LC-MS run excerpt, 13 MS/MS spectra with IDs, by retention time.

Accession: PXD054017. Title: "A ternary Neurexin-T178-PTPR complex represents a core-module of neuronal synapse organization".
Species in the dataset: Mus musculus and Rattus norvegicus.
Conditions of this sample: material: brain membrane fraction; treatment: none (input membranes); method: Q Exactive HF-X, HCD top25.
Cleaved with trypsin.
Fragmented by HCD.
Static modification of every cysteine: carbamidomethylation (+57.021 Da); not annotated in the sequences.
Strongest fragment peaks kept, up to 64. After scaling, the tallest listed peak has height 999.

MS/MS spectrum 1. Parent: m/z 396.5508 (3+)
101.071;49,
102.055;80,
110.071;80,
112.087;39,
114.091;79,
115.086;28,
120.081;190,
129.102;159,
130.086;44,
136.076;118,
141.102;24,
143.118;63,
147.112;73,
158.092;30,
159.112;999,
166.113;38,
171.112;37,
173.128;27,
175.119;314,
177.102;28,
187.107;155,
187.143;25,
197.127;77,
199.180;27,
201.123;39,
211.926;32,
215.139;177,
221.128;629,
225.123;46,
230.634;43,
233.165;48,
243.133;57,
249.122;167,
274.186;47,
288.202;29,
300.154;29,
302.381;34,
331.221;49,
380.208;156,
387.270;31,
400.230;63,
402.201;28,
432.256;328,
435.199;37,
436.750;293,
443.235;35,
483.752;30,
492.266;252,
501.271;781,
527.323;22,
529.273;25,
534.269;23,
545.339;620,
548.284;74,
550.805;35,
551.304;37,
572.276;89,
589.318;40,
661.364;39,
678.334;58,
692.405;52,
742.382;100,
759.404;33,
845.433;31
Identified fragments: 175.119 is y1 +R | 331.221 is y2 +R | 166.113 is y2²⁺ | 230.634 is y3²⁺ +E | 759.404 is y6 +GLE | 380.208 is y6²⁺ | 436.750 is y7²⁺ +L | 501.271 is y8²⁺ +E | 550.805 is y9²⁺ +V | 187.107 is b2 +SV | 158.092 is y1-NH3 | 443.235 is y3-NH3 | 572.276 is y4-NH3 | 742.382 is y6-NH3 | 492.266 is y8-H2O²⁺ | 159.112 is a2 | 143.118 is int LG-CO | 171.112 is int LG | 215.139 is int EL-CO | 225.123 is int EL-H2O | 243.133 is int EL | 300.154 is int ELG | 102.055 is imm(E) | 112.087 is imm(R-NH3) | 551.304 is y9²⁺ isotope
Possible peptides: {"SVELGLEERR": "99%"}
Calculated monoisotopic mass: 1186.6306 Da
Bond coverage: 7 of 9
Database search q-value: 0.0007

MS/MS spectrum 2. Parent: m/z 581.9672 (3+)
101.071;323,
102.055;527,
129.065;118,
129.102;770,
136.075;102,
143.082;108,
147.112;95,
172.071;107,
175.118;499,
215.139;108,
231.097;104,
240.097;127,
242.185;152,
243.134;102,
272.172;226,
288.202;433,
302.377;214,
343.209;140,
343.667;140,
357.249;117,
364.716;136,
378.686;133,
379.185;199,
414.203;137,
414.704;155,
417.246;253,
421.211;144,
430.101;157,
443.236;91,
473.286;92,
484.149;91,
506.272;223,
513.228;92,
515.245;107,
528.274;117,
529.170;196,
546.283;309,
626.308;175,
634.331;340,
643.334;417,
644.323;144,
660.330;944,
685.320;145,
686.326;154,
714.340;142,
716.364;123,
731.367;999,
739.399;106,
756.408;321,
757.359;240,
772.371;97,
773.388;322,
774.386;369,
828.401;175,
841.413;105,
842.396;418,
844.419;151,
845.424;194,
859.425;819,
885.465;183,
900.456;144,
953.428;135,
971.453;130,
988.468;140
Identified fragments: 175.118 is y1 +R | 288.202 is y2 +L | 417.246 is y3 +E | 546.283 is y4 +E | 660.330 is y5 +N | 731.367 is y6 +A | 859.425 is y7 +Q | 988.468 is y8 +E | 242.185 is b2 +IK | 643.334 is b6 | 885.465 is b8 +LE | 443.236 is b8²⁺ | 528.274 is y4-H2O | 714.340 is y6-NH3 | 841.413 is y7-H2O | 842.396 is y7-NH3 | 421.211 is y7-H2O²⁺ | 626.308 is b6-NH3 | 739.399 is b7-NH3 | 172.071 is int GN | 215.139 is int LE-CO | 231.097 is int TE | 243.134 is int LE | 414.203 is int EGNL | 101.071 is imm(Q) | 102.055 is imm(E)
Possible peptides: {"IKTEGNLEQANEELR": "99%"}
Calculated monoisotopic mass: 1742.8799 Da
Bond coverage: 10 of 14
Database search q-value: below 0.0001

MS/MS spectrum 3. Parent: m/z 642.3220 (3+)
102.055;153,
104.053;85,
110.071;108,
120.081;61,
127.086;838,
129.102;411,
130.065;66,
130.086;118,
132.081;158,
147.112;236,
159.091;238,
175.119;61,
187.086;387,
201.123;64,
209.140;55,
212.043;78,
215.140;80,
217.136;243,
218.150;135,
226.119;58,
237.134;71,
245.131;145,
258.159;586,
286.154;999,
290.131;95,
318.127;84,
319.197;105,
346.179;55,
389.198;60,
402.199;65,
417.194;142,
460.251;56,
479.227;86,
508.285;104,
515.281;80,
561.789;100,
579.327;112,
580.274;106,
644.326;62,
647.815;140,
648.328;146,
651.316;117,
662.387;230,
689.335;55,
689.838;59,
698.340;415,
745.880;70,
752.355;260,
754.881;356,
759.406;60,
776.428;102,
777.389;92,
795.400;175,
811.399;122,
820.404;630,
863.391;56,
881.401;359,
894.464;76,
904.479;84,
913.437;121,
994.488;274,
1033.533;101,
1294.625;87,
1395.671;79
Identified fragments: 147.112 is y1 +K | 218.150 is y2 +A | 319.197 is y3 +T | 479.227 is y4 +C | 580.274 is y5 +T | 651.316 is y6 +A | 752.355 is y7 +T | 881.401 is y8 +E | 994.488 is y9 +L | 561.789 is y10²⁺ +K | 1294.625 is y12 +GD | 647.815 is y12²⁺ | 1395.671 is y13 +T | 698.340 is y13²⁺ | 754.881 is y14²⁺ +L | 820.404 is y15²⁺ +M | 913.437 is y16²⁺ +W | 286.154 is b2 +VW | 417.194 is b3 +M | 129.102 is y1-H2O | 130.086 is y1-NH3 | 201.123 is y2-NH3 | 863.391 is y8-H2O | 689.335 is y13-H2O²⁺ | 745.880 is y14-H2O²⁺ | 811.399 is y15-H2O²⁺ | 258.159 is a2 | 389.198 is a3 | 215.140 is int LT | 217.136 is int ML-CO | 245.131 is int ML | 290.131 is int WM-CO | 318.127 is int WM | 346.179 is int MLT | 402.199 is int TGDK | 102.055 is imm(E) | 104.053 is imm(M) | 159.091 is imm(W) | 648.328 is y12²⁺ isotope | 689.838 is y13-H2O²⁺ isotope
Possible peptides: {"VWMLTGDKLETATCTAK": "99%"}
Calculated monoisotopic mass: 1923.9434 Da
Bond coverage: 15 of 16
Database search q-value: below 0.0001
Likely co-fragmented peptide: HVSIAASEVEQNPASFLK, charge 3, m/z 643.00; its peaks: 237.134 is b2 | 508.285 is b5 | 579.327 is b6 | 662.387 is y6 | 776.428 is y7 | 795.400 is b8 | 894.464 is b9 | 904.479 is y8 | 1033.533 is y9

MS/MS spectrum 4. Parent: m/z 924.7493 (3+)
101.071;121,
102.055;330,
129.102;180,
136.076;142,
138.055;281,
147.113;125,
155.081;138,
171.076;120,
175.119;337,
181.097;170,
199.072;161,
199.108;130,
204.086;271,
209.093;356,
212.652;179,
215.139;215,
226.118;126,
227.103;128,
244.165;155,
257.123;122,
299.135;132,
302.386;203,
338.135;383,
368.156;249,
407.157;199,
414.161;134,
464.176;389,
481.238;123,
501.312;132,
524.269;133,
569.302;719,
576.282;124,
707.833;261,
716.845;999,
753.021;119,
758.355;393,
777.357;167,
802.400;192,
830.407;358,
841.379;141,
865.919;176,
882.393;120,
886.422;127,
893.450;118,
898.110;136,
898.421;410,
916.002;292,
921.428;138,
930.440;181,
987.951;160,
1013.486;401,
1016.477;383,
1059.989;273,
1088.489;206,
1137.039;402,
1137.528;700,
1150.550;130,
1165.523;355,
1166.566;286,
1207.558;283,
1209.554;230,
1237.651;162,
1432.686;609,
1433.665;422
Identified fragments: 175.119 is y1 +R | 524.269 is y4 +MAF | 1013.486 is y9 | 1150.550 is y10 +H | 1207.558 is y11 +G | 1432.686 is y13 +PQ | 716.845 is y13²⁺ | 830.407 is y16²⁺ +GGL | 865.919 is y17²⁺ +A | 930.440 is y18²⁺ +E | 987.951 is y19²⁺ +D | 1016.477 is y20²⁺ +G | 1059.989 is y21²⁺ +S | 1088.489 is y22²⁺ +G | 1137.039 is y23²⁺ +P | 1165.523 is y24²⁺ +G | 227.103 is b2 +EP | 707.833 is y13-H2O²⁺ | 921.428 is y18-H2O²⁺ | 209.093 is b2-H2O | 338.135 is b3-H2O | 102.055 is a1 | 199.108 is a2 | 155.081 is int GP | 215.139 is int TL | 226.118 is int PQ | 299.135 is int SGPG | 414.161 is int PGSGD | 101.071 is imm(Q) | 1137.528 is y23²⁺ isotope | 1433.665 is y13 isotope
Possible peptides: {"EPESGPGSGDEAGGLPQGHSGTLMMAFR": "99%"}
Calculated monoisotopic mass: 2771.2279 Da
Bond coverage: 16 of 27
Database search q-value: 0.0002

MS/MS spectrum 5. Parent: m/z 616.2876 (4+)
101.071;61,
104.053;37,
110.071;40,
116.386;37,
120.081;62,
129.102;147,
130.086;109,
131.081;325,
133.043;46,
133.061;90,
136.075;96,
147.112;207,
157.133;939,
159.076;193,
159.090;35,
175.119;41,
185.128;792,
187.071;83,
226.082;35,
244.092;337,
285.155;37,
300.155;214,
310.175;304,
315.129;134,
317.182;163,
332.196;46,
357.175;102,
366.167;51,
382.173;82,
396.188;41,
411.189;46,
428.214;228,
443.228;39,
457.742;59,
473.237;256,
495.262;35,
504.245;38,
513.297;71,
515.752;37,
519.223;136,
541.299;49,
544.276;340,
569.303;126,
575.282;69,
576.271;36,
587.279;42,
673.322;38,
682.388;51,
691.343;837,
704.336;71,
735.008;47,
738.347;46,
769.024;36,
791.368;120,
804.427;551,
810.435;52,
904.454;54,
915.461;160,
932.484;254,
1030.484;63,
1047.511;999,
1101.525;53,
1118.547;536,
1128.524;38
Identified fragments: 147.112 is y1 +K | 519.223 is y4 +PCD | 704.336 is y6 +GK | 791.368 is y7 +S | 396.188 is y7²⁺ | 904.454 is y8 +L | 587.279 is y15³⁺ | 735.008 is y19³⁺ | 159.076 is b2 +SA | 129.102 is y1-H2O | 130.086 is y1-NH3 | 131.081 is a2 | 104.053 is imm(M) | 110.071 is imm(H) | 133.043 is imm(C(cam)) | 159.090 is imm(W)
Possible peptides: {"SATGEAWHNIMLSCLSGKPCDK": "90%"}
Calculated monoisotopic mass: 2461.1188 Da
Bond coverage: 8 of 21
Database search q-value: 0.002

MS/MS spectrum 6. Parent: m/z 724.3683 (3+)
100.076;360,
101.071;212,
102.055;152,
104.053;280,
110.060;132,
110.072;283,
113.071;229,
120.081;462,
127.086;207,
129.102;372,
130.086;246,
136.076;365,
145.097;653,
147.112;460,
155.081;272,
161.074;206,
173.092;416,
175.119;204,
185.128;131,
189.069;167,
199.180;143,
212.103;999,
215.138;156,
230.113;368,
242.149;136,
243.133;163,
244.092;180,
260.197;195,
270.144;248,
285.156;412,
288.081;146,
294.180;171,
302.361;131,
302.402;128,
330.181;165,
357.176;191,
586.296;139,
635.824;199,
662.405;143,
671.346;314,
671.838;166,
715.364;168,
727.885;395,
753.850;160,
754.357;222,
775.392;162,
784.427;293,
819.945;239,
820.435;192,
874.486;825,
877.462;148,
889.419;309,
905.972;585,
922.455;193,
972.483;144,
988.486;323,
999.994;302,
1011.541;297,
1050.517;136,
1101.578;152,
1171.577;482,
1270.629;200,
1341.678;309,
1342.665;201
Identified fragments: 147.112 is y1 +K | 260.197 is y2 +I | 662.405 is y6 | 874.486 is y8 +PD | 1011.541 is y9 +H | 1171.577 is y10 +C | 586.296 is y10²⁺ | 1270.629 is y11 +V | 635.824 is y11²⁺ | 1341.678 is y12 +A | 671.346 is y12²⁺ | 727.885 is y13²⁺ +L | 784.427 is y14²⁺ +L | 819.945 is y15²⁺ +A | 877.462 is y16²⁺ +D | 905.972 is y17²⁺ +G | 999.994 is y19²⁺ +GM | 1050.517 is y20²⁺ +T | 173.092 is b2 +AT | 230.113 is b3 +G | 129.102 is y1-H2O | 130.086 is y1-NH3 | 155.081 is b2-H2O | 212.103 is b3-H2O | 145.097 is a2 | 161.074 is int GM-CO | 185.128 is int AL | 189.069 is int GM | 215.138 is int IT | 244.092 is int GDA | 357.176 is int GDAL | 104.053 is imm(M) | 110.072 is imm(H) | 671.838 is y12²⁺ isotope | 820.435 is y15²⁺ isotope | 1342.665 is y12 isotope
Possible peptides: {"ATGMGDALLAVCHPDSITTIK": "99%"}
Calculated monoisotopic mass: 2170.0762 Da
Bond coverage: 16 of 20
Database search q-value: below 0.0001

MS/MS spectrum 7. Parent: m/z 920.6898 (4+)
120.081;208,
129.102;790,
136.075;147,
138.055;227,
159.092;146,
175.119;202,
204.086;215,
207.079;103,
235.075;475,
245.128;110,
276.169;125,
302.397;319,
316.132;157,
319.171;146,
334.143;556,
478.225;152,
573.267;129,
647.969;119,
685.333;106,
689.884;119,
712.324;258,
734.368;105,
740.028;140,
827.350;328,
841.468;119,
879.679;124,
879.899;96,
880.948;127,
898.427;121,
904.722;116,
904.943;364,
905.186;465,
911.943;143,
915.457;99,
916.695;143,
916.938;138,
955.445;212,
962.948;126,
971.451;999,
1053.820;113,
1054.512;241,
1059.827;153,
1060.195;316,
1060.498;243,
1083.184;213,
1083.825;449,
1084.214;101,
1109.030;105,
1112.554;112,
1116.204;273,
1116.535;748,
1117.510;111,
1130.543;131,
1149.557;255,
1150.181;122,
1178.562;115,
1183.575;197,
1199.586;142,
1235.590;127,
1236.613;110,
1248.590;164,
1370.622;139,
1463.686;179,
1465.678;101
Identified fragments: 175.119 is y1 +R | 319.171 is y3 +GS | 712.324 is y6 +TYE | 827.350 is y7 +D | 955.445 is y8 +K | 478.225 is y8²⁺ | 1054.512 is y9 +V | 971.451 is y16²⁺ | 647.969 is y16³⁺ | 1109.030 is y18²⁺ +FK | 1083.184 is y27³⁺ | 1116.204 is y28³⁺ +V | 235.075 is b2 +M[Oxidation]S | 334.143 is b3 +V | 1463.686 is b13 | 316.132 is b3-H2O | 207.079 is a2 | 245.128 is int PF | 276.169 is int FK | 573.267 is int PFEQA | 120.081 is imm(F) | 136.075 is imm(Y) | 159.092 is imm(W) | 1116.535 is y28³⁺ isotope
Possible peptides: {"M[Oxidation]SVVAPVREEYADFKPFEQAWEVKDTYEGSR": "90%"}
Calculated monoisotopic mass: 3678.7301 Da
Bond coverage: 11 of 30
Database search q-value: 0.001

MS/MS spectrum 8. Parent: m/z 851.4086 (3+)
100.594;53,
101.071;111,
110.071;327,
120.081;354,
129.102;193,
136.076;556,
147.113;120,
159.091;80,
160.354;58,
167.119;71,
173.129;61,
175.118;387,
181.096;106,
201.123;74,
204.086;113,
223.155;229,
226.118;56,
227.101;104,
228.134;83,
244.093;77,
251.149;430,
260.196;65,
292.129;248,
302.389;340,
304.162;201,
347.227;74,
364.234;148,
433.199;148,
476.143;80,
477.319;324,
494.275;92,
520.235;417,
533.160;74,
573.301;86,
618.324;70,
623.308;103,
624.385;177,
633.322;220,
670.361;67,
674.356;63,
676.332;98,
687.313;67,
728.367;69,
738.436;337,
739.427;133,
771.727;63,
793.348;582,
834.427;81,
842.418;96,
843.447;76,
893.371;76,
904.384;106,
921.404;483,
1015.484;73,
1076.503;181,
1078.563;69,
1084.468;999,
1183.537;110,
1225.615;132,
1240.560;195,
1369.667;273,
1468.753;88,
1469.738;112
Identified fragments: 175.118 is y1 +R | 304.162 is y2 +E | 433.199 is y3 +E | 520.235 is y4 +S | 633.322 is y5 +L | 793.348 is y6 +C | 921.404 is y7 +Q | 1084.468 is y8 +Y | 1183.537 is y9 +V | 1240.560 is y10 +G | 251.149 is b2 +HL | 364.234 is b3 +L | 477.319 is b4 +I | 624.385 is b5 +F | 738.436 is b6 +N | 1225.615 is b11 | 1369.667 is b13 +SG | 1468.753 is b14 +V | 904.384 is y7-NH3 | 676.332 is b13-H2O²⁺ | 223.155 is a2 | 173.129 is int LS-CO | 201.123 is int LS | 228.134 is int NL | 292.129 is int YQ | 101.071 is imm(Q) | 110.071 is imm(H) | 120.081 is imm(F) | 136.076 is imm(Y) | 1469.738 is b14 isotope
Possible peptides: {"HLLIFNLSDGDSGVYQCLSEER": "99%"}
Calculated monoisotopic mass: 2551.2013 Da
Bond coverage: 16 of 21
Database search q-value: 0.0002

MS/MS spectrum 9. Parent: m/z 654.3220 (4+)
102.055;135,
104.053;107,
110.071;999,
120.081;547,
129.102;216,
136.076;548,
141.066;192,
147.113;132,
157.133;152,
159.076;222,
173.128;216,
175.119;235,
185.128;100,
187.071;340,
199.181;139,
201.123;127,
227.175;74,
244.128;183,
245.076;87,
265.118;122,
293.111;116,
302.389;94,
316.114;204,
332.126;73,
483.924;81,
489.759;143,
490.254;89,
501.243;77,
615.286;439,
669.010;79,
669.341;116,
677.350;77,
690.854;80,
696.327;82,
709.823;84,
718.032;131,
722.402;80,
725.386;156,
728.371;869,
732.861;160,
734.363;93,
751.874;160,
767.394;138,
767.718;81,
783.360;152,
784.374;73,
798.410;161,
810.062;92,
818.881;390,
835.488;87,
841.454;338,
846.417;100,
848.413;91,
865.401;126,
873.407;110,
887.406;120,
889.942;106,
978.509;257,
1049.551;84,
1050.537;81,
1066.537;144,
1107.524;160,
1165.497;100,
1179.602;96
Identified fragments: 175.119 is y1 +R | 501.243 is y3 +YY | 615.286 is y4 +N | 728.371 is y5 +L | 841.454 is y6 +I | 978.509 is y7 +H | 489.759 is y7²⁺ | 1049.551 is y8 +A | 725.386 is y12²⁺ | 483.924 is y12³⁺ | 669.010 is y16³⁺ | 718.032 is y17³⁺ +F | 810.062 is y19³⁺ +EF | 848.413 is y20³⁺ +D | 187.071 is b2 +AD | 316.114 is b3 +E | 1165.497 is b9 | 709.823 is b12²⁺ +PGV | 783.360 is b13²⁺ +F | 818.881 is b14²⁺ +A | 887.406 is b15²⁺ +H | 1179.602 is y9-NH3 | 159.076 is a2 | 199.181 is int IL-CO | 227.175 is int IL | 245.076 is int DE | 102.055 is imm(E) | 110.071 is imm(H) | 120.081 is imm(F) | 136.076 is imm(Y) | 490.254 is y7²⁺ isotope | 669.341 is y16³⁺ isotope | 1050.537 is y8 isotope
Possible peptides: {"ADEFFFDRHPGVFAHILNYYR": "99%"}
Calculated monoisotopic mass: 2613.2553 Da
Bond coverage: 14 of 20
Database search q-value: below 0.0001
Likely co-fragmented peptide: MAELMMIWER, charge 2, m/z 655.31; its peaks: 332.126 is b3 | 734.363 is y5 | 865.401 is y6 | 1107.524 is y8

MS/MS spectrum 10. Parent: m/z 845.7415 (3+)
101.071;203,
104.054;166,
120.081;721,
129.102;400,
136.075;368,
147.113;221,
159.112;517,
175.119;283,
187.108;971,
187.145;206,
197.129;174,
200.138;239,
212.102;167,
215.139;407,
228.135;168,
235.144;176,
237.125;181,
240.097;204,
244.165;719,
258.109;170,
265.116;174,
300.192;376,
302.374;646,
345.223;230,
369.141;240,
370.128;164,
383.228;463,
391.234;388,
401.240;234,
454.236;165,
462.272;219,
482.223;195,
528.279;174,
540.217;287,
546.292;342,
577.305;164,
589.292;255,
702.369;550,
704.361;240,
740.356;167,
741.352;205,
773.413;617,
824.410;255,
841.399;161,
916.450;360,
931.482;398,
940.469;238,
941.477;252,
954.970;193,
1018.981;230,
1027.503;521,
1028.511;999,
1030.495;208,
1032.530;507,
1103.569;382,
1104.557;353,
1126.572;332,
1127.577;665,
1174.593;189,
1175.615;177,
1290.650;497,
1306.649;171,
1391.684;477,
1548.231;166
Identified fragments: 175.119 is y1 +R | 345.223 is y3 +AV | 589.292 is y5 +ED | 702.369 is y6 +I | 773.413 is y7 +A | 931.482 is y9 +SA | 1032.530 is y10 +T | 1103.569 is y11 +A | 1174.593 is y12 +A | 258.109 is b2 +QE | 240.097 is b2-H2O | 369.141 is b3-H2O | 370.128 is b3-NH3 | 482.223 is b4-H2O | 101.071 is a1 | 104.054 is imm(M) | 1104.557 is y11 isotope | 1175.615 is y12 isotope
Possible peptides: {"QEELGAMVDKEMAATSAAIEDAVR": "90%"}
Calculated monoisotopic mass: 2534.1993 Da
Bond coverage: 10 of 23
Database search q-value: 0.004

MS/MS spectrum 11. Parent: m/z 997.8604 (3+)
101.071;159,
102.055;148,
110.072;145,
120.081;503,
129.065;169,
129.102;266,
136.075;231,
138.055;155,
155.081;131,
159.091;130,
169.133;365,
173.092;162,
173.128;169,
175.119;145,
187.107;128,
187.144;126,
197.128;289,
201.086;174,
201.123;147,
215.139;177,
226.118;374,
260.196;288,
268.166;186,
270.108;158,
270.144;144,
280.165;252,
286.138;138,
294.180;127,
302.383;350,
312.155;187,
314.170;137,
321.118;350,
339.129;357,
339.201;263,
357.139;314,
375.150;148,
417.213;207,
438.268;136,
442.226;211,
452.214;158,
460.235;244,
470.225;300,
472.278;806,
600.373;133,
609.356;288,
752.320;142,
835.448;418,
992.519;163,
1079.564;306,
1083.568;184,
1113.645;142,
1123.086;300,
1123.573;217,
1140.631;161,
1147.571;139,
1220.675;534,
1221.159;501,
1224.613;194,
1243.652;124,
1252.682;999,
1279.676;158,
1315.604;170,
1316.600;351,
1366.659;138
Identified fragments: 260.196 is y2 +LK | 472.278 is y4 +PD | 600.373 is y5 +K | 1113.645 is y10 | 1083.568 is y19²⁺ | 1252.682 is y22²⁺ +PQL | 201.086 is b2 +EA | 375.150 is b4 +SS | 1366.659 is b25²⁺ | 129.102 is y1-H2O | 1220.675 is y22-CH4SO²⁺ | 1243.652 is y22-H2O²⁺ | 270.108 is b3-H2O | 357.139 is b4-H2O | 470.225 is b5-H2O | 102.055 is a1 | 173.092 is a2 | 339.201 is int LPQ | 438.268 is int PQLV | 101.071 is imm(Q) | 110.072 is imm(H) | 1221.159 is y22-CH4SO²⁺ isotope
Possible peptides: {"EASSLPQLVEM[Oxidation]IADHQIETGLLKPDLK": "90%"}
Calculated monoisotopic mass: 2990.5634 Da
Bond coverage: 8 of 26
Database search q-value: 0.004

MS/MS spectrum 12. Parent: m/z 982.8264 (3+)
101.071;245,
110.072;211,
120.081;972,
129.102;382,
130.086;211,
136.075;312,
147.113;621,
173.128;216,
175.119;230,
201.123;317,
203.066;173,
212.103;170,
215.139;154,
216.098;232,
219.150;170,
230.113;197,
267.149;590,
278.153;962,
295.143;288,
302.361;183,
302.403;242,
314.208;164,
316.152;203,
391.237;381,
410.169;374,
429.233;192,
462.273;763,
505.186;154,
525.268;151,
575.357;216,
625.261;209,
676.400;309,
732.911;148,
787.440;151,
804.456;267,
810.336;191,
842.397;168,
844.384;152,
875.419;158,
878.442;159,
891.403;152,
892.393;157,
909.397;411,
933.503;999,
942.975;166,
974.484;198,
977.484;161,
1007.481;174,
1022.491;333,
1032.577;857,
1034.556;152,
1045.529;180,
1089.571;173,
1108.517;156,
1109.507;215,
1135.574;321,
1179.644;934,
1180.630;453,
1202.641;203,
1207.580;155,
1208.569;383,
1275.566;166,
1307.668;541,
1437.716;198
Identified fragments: 147.113 is y1 +K | 278.153 is y2 +M | 391.237 is y3 +I | 462.273 is y4 +A | 575.357 is y5 +I | 676.400 is y6 +T | 804.456 is y7 +Q | 933.503 is y8 +E | 1032.577 is y9 +V | 1179.644 is y10 +F | 295.143 is b2 +FF | 410.169 is b3 +D | 625.261 is b5 +SQ | 810.336 is b7 +GQ | 909.397 is b8 +V | 1022.491 is b9 +L | 1135.574 is b10 +L | 129.102 is y1-H2O | 130.086 is y1-NH3 | 787.440 is y7-NH3 | 891.403 is b8-H2O | 892.393 is b8-NH3 | 267.149 is a2 | 173.128 is int LS-CO | 201.123 is int LS | 203.066 is int DS | 212.103 is int TQ-H2O | 215.139 is int TI | 216.098 is int SQ | 230.113 is int TQ | 314.208 is int LLS | 316.152 is int LSD | 429.233 is int LLSD | 101.071 is imm(Q) | 120.081 is imm(F) | 1180.630 is y10 isotope
Possible peptides: {"FFDSQGQVLLSDSNTQFVEQTIAIMK": "99%"}
Calculated monoisotopic mass: 2945.4481 Da
Bond coverage: 17 of 25
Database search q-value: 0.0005

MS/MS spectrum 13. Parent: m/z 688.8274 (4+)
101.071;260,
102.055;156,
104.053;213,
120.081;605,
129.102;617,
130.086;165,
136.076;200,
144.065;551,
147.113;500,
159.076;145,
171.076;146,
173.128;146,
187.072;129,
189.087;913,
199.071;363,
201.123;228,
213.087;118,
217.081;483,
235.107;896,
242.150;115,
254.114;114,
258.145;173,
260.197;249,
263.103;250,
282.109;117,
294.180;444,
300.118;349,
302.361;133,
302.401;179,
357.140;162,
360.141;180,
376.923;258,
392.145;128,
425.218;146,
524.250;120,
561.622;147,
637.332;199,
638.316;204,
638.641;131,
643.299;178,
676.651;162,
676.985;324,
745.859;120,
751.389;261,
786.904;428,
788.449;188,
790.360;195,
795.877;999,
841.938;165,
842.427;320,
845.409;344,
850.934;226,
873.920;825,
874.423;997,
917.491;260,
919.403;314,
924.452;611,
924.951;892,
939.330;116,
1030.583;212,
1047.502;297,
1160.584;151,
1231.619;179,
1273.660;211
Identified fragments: 147.113 is y1 +K | 260.197 is y2 +L | 788.449 is y7 | 917.491 is y8 +E | 1030.583 is y9 +L | 1273.660 is y11 +DQ | 637.332 is y11²⁺ | 425.218 is y11³⁺ | 751.389 is y13²⁺ +DI | 786.904 is y14²⁺ +A | 850.934 is y15²⁺ +Q | 263.103 is b2 +DF | 392.145 is b3 +E | 939.330 is b8 | 129.102 is y1-H2O | 130.086 is y1-NH3 | 841.938 is y15-H2O²⁺ | 842.427 is y15-NH3²⁺ | 235.107 is a2 | 360.141 is int EET | 101.071 is imm(Q) | 102.055 is imm(E) | 104.053 is imm(M) | 120.081 is imm(F)
Possible peptides: {"DFEETMDALQADIDQLEAEKAELK": "99%"}
Calculated monoisotopic mass: 2751.2797 Da
Bond coverage: 12 of 23
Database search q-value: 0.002